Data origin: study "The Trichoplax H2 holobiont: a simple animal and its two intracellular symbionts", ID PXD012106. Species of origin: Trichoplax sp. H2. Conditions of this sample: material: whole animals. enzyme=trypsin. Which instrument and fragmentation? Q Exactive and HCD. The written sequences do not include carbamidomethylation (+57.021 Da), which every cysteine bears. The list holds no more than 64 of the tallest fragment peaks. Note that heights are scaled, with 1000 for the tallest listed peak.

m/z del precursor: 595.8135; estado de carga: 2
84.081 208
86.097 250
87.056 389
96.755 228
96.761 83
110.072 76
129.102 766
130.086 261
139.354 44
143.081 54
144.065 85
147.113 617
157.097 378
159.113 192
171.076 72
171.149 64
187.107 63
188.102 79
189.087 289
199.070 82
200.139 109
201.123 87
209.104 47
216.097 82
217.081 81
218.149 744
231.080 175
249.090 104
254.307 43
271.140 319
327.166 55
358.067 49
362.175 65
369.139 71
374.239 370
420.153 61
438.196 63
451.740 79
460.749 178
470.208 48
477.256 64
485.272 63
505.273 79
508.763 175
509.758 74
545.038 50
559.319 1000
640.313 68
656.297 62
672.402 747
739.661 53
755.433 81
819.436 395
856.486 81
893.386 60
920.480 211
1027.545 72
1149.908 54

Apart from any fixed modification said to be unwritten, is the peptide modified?
Yes. What should be reported: oxidation on M5.

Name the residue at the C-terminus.
Lysine, K.

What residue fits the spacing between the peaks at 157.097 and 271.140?
Peak-to-peak difference 114.043; matches asparagine (N), residue mass 114.043.

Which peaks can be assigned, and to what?
Imm-K-17 (84.081) | Imm-L/I (86.097) | Imm-N (87.056) | a2 (129.102) | y1-17 (130.086) | y1 (147.113) | b2 (157.097) | int NT-28 (188.102) | y2-18 (200.139) | y2-17 (201.123) | int NT (216.097) | y2 (218.149) | int TM[Oxidation]-18 (231.080) | int TM[Oxidation] (249.090) | b3 (271.140) | int TM[Oxidation]I (362.175) | y4 (374.239) | int GNTM[Oxidation] (420.153) | y9-18^2 (451.740) | y9^2 (460.749) | y5-17 (485.272) | y10-18^2 (508.763) | y6 (559.319) | y7 (672.402) | y8 (819.436) | y9-64 (856.486) | y9 (920.480) | y11-64 (1027.545)

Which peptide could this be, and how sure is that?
{"VGNTM[Oxidation]IGQGVAK": "99%"}

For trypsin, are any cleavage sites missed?
Missed sites: 0.

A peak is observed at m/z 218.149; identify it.
mz=218.149; ion=y2; description=the last 2 residues (AK), charge 1+